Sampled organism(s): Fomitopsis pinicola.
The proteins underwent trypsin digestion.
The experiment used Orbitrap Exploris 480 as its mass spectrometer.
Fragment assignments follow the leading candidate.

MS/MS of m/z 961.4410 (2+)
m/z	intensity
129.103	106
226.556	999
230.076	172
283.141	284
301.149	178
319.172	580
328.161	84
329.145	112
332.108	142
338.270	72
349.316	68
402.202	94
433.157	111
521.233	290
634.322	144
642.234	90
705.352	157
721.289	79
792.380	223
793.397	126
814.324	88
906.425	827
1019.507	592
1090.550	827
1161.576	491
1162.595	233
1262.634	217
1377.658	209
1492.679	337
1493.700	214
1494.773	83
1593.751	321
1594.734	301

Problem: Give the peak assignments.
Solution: 319.172 -> y3, 521.233 -> y5, 634.322 -> y6, 705.352 -> y7, 792.380 -> y8, 906.425 -> y9, 1019.507 -> y10, 1090.550 -> y11, 1161.576 -> y12, 1262.634 -> y13, 1377.658 -> y14, 1492.679 -> y15, 1593.751 -> y16, 230.076 -> b3, 329.145 -> b4, 642.234 -> b7-18, 814.324 -> b9-18, 301.149 -> a4, 332.108 -> internal TDD, 433.157 -> internal TDDT

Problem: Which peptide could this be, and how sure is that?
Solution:
  GDGVTDDTAAINSAISDGSR | 99%

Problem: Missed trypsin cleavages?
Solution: Missed cleavages: none.

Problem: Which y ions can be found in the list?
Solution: y3, y5, y6, y7, y8, y9, y10, y11, y12, y13, y14, y15 and y16.